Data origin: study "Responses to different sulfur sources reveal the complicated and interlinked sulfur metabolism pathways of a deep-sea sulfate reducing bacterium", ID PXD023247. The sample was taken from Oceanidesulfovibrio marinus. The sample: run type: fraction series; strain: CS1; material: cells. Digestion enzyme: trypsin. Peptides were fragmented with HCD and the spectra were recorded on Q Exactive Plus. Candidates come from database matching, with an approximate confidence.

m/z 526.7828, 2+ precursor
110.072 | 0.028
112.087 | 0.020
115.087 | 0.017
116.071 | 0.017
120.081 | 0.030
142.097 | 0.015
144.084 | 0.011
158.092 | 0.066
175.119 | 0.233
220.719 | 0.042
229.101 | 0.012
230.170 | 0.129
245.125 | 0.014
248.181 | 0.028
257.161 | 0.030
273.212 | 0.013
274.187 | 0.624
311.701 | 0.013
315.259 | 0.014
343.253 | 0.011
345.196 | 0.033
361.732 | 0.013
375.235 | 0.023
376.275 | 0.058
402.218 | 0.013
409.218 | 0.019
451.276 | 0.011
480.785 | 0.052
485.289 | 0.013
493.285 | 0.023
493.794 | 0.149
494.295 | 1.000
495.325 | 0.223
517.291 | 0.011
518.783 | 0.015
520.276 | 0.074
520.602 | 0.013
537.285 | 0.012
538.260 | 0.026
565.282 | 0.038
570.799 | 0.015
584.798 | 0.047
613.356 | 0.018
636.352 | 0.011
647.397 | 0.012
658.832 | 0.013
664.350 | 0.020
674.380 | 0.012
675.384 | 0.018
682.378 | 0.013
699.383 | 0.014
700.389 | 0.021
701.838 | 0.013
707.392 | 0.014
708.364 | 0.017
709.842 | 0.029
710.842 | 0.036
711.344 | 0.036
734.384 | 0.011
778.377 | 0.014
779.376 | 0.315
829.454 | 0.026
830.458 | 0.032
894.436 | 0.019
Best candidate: (tmt)-DGYVDVR
Assignment confidence: 98%
Mods: a TMT 6/10/11-plex tag on the N-terminus; Chemical formula: C43[13C]4H74N11[15N]O15; Precursor error: +0.9 ppm; Source protein: SsrA-binding protein (smpB, A0A6P1ZKS2); Position in protein: 51-57; Organism: Oceanidesulfovibrio marinus; Measured neutral mass: 1051.551 Da; Residues the ladder does not order: none
Peak assignments: y1 +R at 175.12 | y2 +V at 274.19 | y6 at 708.36 | b1 +(tmt)-D at 345.20 | b2 +G at 402.22 | b3 +Y at 565.28 | b4 +V at 664.35 | b5 +D at 779.38 | y1-NH3 at 158.09 | y2-NH3 at 257.16 | a3 at 537.29 | a4 at 636.35 | imm R-NH3 at 112.09 | intact tag at 230.17